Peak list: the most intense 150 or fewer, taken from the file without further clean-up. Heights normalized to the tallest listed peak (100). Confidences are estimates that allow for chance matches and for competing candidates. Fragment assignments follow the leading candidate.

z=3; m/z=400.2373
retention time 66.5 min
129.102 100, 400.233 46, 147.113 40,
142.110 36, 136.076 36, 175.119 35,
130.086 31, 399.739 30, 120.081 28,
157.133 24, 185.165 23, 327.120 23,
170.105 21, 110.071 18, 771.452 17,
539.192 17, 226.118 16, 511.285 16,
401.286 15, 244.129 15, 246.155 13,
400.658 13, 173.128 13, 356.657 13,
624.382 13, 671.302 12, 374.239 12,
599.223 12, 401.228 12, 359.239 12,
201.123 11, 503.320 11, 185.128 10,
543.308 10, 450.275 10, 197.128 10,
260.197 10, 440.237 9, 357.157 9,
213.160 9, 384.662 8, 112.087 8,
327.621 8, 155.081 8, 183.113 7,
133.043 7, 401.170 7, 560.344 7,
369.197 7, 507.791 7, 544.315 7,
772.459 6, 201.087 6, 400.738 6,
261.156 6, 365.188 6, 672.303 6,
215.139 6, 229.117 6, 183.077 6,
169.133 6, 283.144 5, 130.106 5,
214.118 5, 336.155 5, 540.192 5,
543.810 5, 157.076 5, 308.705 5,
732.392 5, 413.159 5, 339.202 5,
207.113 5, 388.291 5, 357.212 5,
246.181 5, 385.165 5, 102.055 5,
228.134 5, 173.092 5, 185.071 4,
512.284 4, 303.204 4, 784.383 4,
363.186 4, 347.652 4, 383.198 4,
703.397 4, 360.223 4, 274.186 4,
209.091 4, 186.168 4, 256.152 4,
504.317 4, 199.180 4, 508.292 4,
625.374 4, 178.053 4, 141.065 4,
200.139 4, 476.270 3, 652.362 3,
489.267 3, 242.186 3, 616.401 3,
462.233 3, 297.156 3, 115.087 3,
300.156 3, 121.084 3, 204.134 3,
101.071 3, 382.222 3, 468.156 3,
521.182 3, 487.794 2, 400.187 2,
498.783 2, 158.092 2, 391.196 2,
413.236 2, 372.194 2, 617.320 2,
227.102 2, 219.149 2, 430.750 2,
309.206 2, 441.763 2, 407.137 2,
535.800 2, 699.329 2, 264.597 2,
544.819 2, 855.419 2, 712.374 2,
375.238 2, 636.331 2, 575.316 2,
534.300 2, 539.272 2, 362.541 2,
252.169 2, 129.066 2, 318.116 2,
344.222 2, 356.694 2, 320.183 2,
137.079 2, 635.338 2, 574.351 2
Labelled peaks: [(110.071, "imm(H)"), (120.081, "imm(F)"), (121.084, "imm(F) isotope"), (129.102, "y1-H2O"), (130.086, "y1-NH3"), (130.106, "y1-H2O isotope"), (147.113, "y1"), (157.133, "a2"), (185.128, "b2"), (228.134, "int. AGV"), (246.181, "y2"), (256.152, "y5++"), (300.156, "b3"), (303.204, "y3"), (357.212, "y4-NH3"), (362.541, "y10+++"), (374.239, "y4"), (391.196, "int. DKF"), (413.236, "b7++"), (440.237, "b8-NH3++"), (441.763, "y8-NH3++"), (450.275, "y8++"), (462.233, "int. ADKF"), (498.783, "y9-H2O++"), (507.791, "y9++"), (508.292, "y9++ isotope"), (534.300, "y10-H2O++"), (543.308, "y10++"), (543.810, "y10++ isotope"), (544.315, "y10++ 2nd isotope"), (544.819, "y10++ 3rd isotope"), (575.316, "b5"), (624.382, "y6"), (771.452, "y7"), (772.459, "y7 isotope")]
Proposed sequence: LADKFIHAGVK, probability 0.99
PTMs: none
Chemical formula: C56H91N15O14
Calculated monoisotopic mass: 1197.6870 Da
Precursor mass error: +2.6 ppm
Share of listed intensity explained: 33%
Source protein: Serine/threonine-protein phosphatase CPPED1 (CPPED1, Q9BRF8)
Taxon: Homo sapiens
Measured neutral mass: 1197.690 Da

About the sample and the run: This sample is of Homo sapiens origin. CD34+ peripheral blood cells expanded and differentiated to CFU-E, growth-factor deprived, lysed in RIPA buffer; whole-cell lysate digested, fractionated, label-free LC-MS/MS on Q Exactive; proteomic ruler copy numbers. The sample: strain: primary erythroid progenitor (CFU-E) cells; material: whole cell lysate; clinical group: healthy donor; treatment: unstimulated, growth factor deprived; method: label-free LC-MS/MS, Q Exactive. Peptides were produced with trypsin as the protease. MS/MS fragmentation: HCD.